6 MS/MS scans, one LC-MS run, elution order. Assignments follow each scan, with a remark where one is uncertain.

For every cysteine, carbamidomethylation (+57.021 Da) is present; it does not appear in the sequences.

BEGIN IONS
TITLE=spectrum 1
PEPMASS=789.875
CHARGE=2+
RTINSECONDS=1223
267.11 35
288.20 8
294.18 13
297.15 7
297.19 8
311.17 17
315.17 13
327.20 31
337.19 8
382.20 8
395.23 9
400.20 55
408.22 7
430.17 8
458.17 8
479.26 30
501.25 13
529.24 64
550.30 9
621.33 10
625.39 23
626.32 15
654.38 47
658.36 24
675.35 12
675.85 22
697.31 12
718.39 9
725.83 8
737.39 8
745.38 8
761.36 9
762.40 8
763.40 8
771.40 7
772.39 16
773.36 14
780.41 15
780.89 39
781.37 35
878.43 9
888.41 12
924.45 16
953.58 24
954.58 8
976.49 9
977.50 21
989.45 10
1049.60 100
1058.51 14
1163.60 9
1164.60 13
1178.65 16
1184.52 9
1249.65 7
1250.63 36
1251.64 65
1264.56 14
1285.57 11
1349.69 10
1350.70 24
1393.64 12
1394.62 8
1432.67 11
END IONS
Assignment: GKEFQDITNETFK plus a sodium ion in place of a proton (+21.982 Da), site not determined
Match confidence: 40%
Precursor neutral mass: 1577.735 Da
Peak assignments:
m/z 294.18: y2
m/z 395.23: y3
m/z 989.45: y8
m/z 1264.56: y10
m/z 1393.64: y11
m/z 697.31: y11 2+
m/z 761.36: y12 2+
m/z 315.17: b3
m/z 1184.52: b10
m/z 1285.57: b11
m/z 297.15: b3-H2O
m/z 781.37: parent-NH3 2+

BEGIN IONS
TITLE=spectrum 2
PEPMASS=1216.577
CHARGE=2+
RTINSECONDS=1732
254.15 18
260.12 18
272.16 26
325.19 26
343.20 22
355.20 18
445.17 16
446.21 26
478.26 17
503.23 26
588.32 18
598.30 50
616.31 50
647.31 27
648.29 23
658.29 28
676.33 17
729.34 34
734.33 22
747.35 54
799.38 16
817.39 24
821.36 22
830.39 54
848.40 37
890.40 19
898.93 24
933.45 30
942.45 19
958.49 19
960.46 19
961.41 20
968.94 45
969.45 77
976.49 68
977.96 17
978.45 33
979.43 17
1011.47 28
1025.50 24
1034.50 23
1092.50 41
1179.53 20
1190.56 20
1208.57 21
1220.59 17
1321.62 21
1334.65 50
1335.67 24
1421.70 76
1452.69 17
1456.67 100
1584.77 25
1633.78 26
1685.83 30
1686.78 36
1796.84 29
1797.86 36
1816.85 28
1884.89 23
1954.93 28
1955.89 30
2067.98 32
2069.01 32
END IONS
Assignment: VATACLMTKPGGFSPDYSALSTAS
Match confidence: 99%
Elemental formula: C105H166N26O36S2
Intensity explained: 72%
Species: Myxococcus xanthus
Precursor neutral mass: 2431.139 Da
Cleavage: one end was not made by the enzyme
Stretches of unproven order: V1-T3, P10-F13, P15-D16, S21-S24
Peak assignments:
m/z 478.26: y5
m/z 799.38: y8
m/z 1011.47: y10
m/z 1456.67: y15
m/z 1584.77: y16
m/z 1685.83: y17
m/z 1816.85: y18
m/z 272.16: b3
m/z 343.20: b4
m/z 503.23: b5
m/z 616.31: b6
m/z 747.35: b7
m/z 848.40: b8
m/z 976.49: b9
m/z 1334.65: b13
m/z 1421.70: b14
m/z 1633.78: b16
m/z 817.39: b16 2+
m/z 1796.84: b17
m/z 898.93: b17 2+
m/z 942.45: b18 2+
m/z 1954.93: b19
m/z 977.96: b19 2+
m/z 2067.98: b20
m/z 1034.50: b20 2+
m/z 260.12: y3-H2O
m/z 254.15: b3-H2O
m/z 325.19: b4-H2O
m/z 598.30: b6-H2O
m/z 729.34: b7-H2O
m/z 830.39: b8-H2O
m/z 958.49: b9-H2O
m/z 890.40: b17-NH3 2+
m/z 933.45: b18-H2O 2+
m/z 968.94: b19-H2O 2+
m/z 969.45: b19-NH3 2+
m/z 1025.50: b20-H2O 2+
m/z 588.32: a6
m/z 446.21: int(TACL)
m/z 647.31: int(PDYSAL)
m/z 978.45: b19 2+ 13C

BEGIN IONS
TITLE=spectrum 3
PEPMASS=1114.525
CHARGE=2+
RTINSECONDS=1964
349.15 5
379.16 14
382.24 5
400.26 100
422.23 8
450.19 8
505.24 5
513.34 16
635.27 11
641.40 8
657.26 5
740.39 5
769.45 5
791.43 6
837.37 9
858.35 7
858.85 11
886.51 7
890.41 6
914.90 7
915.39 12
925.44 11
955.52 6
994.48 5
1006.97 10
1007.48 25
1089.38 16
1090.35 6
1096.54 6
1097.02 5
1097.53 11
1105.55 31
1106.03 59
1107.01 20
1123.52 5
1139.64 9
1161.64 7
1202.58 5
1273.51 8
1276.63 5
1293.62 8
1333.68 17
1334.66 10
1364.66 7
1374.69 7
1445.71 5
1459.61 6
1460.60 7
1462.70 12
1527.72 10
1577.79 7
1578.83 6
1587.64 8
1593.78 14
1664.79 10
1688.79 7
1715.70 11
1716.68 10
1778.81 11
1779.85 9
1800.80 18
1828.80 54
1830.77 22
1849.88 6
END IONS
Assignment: SQYANAMEGDALWQQLPVGK with a sodium ion in place of a proton (+21.982 Da) (unlocalised)
Match confidence: 90%
Species: Myxococcus xanthus
Precursor neutral mass: 2227.035 Da
Peak assignments:
m/z 400.26: y4
m/z 513.34: y5
m/z 641.40: y6
m/z 769.45: y7
m/z 955.52: y8
m/z 1139.64: y10
m/z 1333.68: y12
m/z 1462.70: y13
m/z 1593.78: y14
m/z 1664.79: y15
m/z 1778.81: y16
m/z 1849.88: y17
m/z 925.44: y17 2+
m/z 1006.97: y18 2+
m/z 379.16: b3
m/z 450.19: b4
m/z 635.27: b6
m/z 1089.38: b10
m/z 1273.51: b12
m/z 1459.61: b13
m/z 1587.64: b14
m/z 1715.70: b15
m/z 1828.80: b16
m/z 382.24: y4-H2O
m/z 1445.71: y13-NH3
m/z 1800.80: a16
m/z 349.15: int(YAN)

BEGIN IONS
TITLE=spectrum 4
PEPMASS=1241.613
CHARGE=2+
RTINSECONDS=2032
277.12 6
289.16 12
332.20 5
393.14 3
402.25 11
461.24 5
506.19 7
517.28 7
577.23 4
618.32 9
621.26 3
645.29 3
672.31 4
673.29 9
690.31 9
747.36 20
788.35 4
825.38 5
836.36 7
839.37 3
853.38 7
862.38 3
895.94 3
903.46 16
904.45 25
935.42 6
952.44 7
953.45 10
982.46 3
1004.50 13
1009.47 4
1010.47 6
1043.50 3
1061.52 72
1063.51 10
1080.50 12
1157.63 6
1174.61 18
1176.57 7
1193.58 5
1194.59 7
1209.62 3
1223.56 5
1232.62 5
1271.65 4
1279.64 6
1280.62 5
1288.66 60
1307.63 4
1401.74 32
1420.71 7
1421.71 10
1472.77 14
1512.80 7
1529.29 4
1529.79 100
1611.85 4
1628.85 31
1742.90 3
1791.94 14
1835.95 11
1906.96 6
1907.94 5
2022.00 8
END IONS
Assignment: LAFENDYVGAINIGTGVETDINR isolated at M+1
Match confidence: 99%
Elemental formula: C108H169N29O38
Intensity explained: 86%
Species: Myxococcus xanthus
Precursor neutral mass: 2481.211 Da (M+1 peak)
Stretches of unproven order: L1-F3, G16-V17, N22-R23
Peak assignments:
m/z 289.16: y2
m/z 402.25: y3
m/z 517.28: y4
m/z 618.32: y5
m/z 747.36: y6
m/z 903.46: y8
m/z 1004.50: y9
m/z 1061.52: y10
m/z 1174.61: y11
m/z 1288.66: y12
m/z 1401.74: y13
m/z 1472.77: y14
m/z 1529.79: y15
m/z 1628.85: y16
m/z 1791.94: y17
m/z 1906.96: y18
m/z 332.20: b3
m/z 461.24: b4
m/z 690.31: b6
m/z 853.38: b7
m/z 952.44: b8
m/z 1009.47: b9
m/z 1080.50: b10
m/z 1193.58: b11
m/z 1307.63: b12
m/z 1420.71: b13
m/z 1043.50: y10-H2O
m/z 1271.65: y12-NH3
m/z 1611.85: y16-NH3
m/z 672.31: b6-H2O
m/z 673.29: b6-NH3
m/z 836.36: b7-NH3
m/z 935.42: b8-NH3
m/z 1176.57: b11-NH3
m/z 825.38: a7
m/z 1232.62: parent-NH3 2+
m/z 277.12: int(FE)
m/z 393.14: int(NDY)
m/z 506.19: int(FEND)
m/z 904.45: y8 13C
m/z 953.45: b8 13C
m/z 1010.47: b9 13C
m/z 1194.59: b11 13C
m/z 1421.71: b13 13C

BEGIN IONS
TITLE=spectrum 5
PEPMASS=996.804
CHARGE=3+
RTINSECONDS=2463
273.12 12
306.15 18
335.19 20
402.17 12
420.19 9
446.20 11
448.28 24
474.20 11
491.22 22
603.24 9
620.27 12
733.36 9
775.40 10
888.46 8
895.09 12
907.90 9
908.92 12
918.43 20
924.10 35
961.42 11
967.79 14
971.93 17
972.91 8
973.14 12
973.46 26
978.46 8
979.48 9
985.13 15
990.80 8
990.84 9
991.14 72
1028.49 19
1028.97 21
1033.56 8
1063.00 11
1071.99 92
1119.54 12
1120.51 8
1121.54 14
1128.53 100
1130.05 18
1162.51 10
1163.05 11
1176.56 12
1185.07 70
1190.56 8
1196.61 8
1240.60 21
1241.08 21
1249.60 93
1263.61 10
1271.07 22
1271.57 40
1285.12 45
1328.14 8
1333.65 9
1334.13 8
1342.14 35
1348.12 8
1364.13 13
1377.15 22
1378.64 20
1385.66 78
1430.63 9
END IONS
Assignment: no reliable match
Precursor neutral mass: 2987.390 Da

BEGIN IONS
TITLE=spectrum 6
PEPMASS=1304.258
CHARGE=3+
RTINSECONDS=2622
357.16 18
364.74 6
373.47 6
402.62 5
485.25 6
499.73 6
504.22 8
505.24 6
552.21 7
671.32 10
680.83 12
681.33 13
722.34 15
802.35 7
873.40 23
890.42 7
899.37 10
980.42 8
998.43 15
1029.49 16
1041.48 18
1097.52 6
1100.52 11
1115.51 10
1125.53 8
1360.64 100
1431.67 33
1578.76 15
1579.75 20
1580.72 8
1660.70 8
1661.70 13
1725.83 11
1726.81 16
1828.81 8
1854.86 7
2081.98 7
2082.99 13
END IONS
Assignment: YGAMEYTTVVASNASDPAPMQFFAPYAGVAMGEYFR isolated at M+1
Match confidence: 65%
Other possibilities: FGAM(ox)EYTTVVASNASDPAPMQFFAPYAGVAMGEYFR isolated at M+1 (15%)
Different peptides fit this precursor.
Precursor neutral mass: 3909.752 Da (M+1 peak)
Peak assignments (best match):
m/z 485.25: y3
m/z 671.32: y5
m/z 802.35: y6
m/z 873.40: y7
m/z 1029.49: y9
m/z 1100.52: y10
m/z 1360.64: y12
m/z 680.83: y12 2+
m/z 1431.67: y13
m/z 1578.76: y14
m/z 1725.83: y15
m/z 2081.98: y18
m/z 1041.48: y18 2+
m/z 1125.53: y20 2+
m/z 552.21: b5
m/z 1115.51: b10
m/z 1660.70: b16
m/z 1828.81: b18
m/z 899.37: b8-H2O
m/z 998.43: b9-H2O
m/z 1097.52: b10-H2O
m/z 357.16: int(PMQ)
m/z 681.33: y12 2+ 13C
m/z 1579.75: y14 13C
m/z 1661.70: b16 13C
m/z 2082.99: y18 13C

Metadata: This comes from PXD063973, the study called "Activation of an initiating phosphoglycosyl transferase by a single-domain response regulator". The sample is from Myxococcus xanthus DK 1622. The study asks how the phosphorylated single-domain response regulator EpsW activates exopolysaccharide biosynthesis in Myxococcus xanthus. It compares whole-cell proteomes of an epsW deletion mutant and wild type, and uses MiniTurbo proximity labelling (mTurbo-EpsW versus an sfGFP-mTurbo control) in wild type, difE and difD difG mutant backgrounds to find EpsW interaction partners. Cleavage enzyme: trypsin. These are HCD spectra acquired on Orbitrap Exploris 480.